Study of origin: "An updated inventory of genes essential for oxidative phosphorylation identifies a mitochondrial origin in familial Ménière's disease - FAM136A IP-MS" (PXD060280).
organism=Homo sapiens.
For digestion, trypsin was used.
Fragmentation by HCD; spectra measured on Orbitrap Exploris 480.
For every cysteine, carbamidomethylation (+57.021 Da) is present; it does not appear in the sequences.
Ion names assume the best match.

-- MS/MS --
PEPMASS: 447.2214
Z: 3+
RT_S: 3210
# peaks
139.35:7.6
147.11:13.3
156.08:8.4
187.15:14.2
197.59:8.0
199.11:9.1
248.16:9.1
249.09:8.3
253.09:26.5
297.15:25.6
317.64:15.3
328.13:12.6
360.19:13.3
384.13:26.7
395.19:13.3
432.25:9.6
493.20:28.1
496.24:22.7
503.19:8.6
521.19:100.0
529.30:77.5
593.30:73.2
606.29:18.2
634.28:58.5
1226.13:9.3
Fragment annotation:
y1+ 147.11
y2+ 248.16
y3+ 395.19
y4+ 496.24
y5+ 593.30
y5++ 297.15
b2+ 253.09
b3+ 384.13
b4+ 521.19
b5+ 634.28
b5++ 317.64
y4-CH4SO+ 432.25
y5-CH4SO+ 529.30
b4-H2O+ 503.19
a4+ 493.20
a5+ 606.29
internal-PT 199.11
internal-TM[Oxidation] 249.09
Best hit: DHMHLIPTM[Oxidation]TK
Confidence: 99%
PTMs: oxidation on M9; Error: -0.0 ppm; Bonds covered: 9 of 10; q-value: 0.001; Observed mass: 1338.642 Da